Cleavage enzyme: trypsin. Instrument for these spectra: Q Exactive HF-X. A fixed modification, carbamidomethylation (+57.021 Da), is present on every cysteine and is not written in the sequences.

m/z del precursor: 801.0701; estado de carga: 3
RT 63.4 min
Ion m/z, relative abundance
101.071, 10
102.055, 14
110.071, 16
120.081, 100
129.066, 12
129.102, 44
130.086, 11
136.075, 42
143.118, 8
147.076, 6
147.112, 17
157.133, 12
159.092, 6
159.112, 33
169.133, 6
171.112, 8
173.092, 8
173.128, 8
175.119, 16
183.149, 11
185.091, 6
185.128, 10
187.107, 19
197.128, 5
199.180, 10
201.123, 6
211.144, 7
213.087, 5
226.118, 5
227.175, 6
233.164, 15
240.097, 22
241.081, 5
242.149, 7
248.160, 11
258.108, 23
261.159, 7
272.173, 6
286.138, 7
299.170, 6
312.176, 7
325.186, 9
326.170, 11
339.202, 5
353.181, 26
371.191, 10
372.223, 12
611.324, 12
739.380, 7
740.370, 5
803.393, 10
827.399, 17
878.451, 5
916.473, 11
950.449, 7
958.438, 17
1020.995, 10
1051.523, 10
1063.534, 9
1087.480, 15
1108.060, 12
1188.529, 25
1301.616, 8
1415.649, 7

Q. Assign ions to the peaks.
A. 175.119 = y1 | 312.176 = y2 | 611.324 = y5 | 740.370 = y6 | 827.399 = y7 | 958.438 = y8 | 1087.480 = y9 | 1188.529 = y10 | 1301.616 = y11 | 1415.649 = y12 | 258.108 = b2 | 371.191 = b3 | 950.449 = y17-H2O^2 | 1063.534 = y19-H2O^2 | 240.097 = b2-H2O | 241.081 = b2-NH3 | 353.181 = b3-H2O | 102.055 = a1 | 143.118 = internal GL-CO | 171.112 = internal GL | 199.180 = internal LL-CO | 227.175 = internal LL | 242.149 = internal QL | 299.170 = internal LQG | 101.071 = immonium Q | 110.071 = immonium H | 120.081 = immonium F

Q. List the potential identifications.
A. EQLLQGLGFNLTEMSEGEIHR
ID confidence: 0.99